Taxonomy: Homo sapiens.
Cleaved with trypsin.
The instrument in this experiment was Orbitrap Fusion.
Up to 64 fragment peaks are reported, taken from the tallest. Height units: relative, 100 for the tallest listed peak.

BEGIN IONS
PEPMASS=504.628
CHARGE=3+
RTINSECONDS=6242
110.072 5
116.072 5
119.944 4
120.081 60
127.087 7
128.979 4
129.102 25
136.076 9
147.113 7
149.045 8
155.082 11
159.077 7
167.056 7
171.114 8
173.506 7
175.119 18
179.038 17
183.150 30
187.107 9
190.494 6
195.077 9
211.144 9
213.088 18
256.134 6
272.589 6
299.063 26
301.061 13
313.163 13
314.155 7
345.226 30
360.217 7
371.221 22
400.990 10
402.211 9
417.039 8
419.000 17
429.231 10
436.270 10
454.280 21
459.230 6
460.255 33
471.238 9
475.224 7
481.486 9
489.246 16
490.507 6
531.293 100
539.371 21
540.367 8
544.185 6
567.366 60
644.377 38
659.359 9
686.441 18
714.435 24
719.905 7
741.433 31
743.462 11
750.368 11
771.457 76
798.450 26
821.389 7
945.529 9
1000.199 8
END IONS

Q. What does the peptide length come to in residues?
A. 14 amino acid residues.

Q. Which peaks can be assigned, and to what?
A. y5 (531.293), b7 (771.457), b5 (567.366), imm. F (120.081), y6 (644.377), y4 (460.255), y7 (741.433), y3 (345.226), internal PI-CO (183.150), y8 (798.450), b6 (714.435), y7 2+ (371.221), b4 (454.280), a5 (539.371), y1 (175.119), a6 (686.441), a7 (743.462), internal GP (155.082), b4-H2O (436.270), internal PI (211.144), y9 (945.529), internal VA (171.114), internal GP-CO (127.087)

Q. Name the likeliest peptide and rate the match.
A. RPVTIFGPIADVAR
How sure: 99%

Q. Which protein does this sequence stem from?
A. Tight junction protein 1 (TJP1, Q07157), residues 645 to 658.